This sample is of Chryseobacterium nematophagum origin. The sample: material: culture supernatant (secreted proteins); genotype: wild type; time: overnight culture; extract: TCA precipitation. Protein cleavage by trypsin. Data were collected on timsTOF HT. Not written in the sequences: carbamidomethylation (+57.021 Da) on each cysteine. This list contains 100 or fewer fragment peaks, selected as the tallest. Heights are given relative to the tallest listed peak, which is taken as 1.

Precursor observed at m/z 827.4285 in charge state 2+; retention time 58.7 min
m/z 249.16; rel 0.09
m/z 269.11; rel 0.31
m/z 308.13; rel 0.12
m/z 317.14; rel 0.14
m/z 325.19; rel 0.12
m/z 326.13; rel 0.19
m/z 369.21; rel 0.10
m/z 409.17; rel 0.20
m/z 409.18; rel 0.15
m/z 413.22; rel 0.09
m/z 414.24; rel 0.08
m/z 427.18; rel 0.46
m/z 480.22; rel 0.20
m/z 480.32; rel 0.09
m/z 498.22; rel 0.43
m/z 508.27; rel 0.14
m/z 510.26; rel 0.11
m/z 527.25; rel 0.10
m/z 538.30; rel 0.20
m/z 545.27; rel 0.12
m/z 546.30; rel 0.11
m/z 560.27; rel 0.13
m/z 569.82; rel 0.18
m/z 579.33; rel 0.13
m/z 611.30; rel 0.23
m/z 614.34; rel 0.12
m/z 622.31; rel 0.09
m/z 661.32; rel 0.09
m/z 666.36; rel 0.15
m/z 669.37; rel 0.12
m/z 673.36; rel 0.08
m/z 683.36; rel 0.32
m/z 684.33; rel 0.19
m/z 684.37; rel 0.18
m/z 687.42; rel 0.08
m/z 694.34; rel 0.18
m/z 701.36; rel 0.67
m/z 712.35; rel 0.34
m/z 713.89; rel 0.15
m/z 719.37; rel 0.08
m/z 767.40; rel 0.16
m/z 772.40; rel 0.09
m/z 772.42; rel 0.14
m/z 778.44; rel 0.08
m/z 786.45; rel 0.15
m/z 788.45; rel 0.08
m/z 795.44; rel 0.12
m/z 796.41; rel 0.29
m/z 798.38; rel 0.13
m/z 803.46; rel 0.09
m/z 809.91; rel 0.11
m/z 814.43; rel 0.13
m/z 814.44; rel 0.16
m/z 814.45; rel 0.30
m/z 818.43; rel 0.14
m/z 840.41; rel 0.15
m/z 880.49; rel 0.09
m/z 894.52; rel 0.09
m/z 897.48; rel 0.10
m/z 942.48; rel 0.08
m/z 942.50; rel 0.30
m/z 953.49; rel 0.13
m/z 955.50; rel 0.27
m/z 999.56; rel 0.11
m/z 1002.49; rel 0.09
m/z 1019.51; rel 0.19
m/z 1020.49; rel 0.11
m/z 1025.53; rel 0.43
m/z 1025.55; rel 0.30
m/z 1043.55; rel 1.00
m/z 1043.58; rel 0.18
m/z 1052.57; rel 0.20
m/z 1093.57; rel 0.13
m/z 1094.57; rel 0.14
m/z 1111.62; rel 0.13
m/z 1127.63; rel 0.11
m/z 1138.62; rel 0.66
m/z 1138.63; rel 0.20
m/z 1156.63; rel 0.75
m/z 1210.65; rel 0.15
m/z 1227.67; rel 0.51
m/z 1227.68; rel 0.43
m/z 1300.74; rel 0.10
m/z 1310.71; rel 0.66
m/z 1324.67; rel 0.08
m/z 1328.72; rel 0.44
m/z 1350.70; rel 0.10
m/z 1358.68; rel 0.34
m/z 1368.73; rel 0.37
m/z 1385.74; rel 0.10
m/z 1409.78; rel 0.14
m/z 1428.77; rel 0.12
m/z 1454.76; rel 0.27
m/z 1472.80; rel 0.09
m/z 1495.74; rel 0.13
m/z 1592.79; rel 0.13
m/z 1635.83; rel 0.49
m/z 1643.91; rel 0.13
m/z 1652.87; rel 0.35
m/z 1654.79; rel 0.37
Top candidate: YLGPNGVLQTLATGSY
Assignment confidence: almost certain
Alternatives: none found
Modifications: none | Formula: C75H116N18O24 | Precursor mass error: +0.9 ppm | Matched intensity: 51%
Labelled peaks: 249.16 (a2), 269.11 (y2), 308.13 (y3-H2O), 317.14 (int(ATGS)), 326.13 (y3), 409.17 (y4-H2O), 413.22 (b4-H2O), 414.24 (int(QTLA)), 427.18 (y4), 480.22 (y5-H2O), 498.22 (y5), 545.27 (b5), 611.30 (y6), 673.36 (a7), 683.36 (b7-H2O), 684.33 (b7-NH3), 694.34 (y7-H2O), 701.36 (b7), 712.35 (y7), 786.45 (a8), 814.45 (b8), 818.43 (precursor-H2O 2+), 840.41 (y8), 942.50 (b9), 953.49 (y9), 1025.53 (b10-H2O), 1043.55 (b10), 1052.57 (y10), 1138.63 (b11-H2O), 1156.63 (b11), 1210.65 (b12-NH3), 1227.68 (b12), 1310.71 (b13-H2O), 1328.72 (b13), 1368.73 (b14-NH3), 1385.74 (b14), 1454.76 (b15-H2O)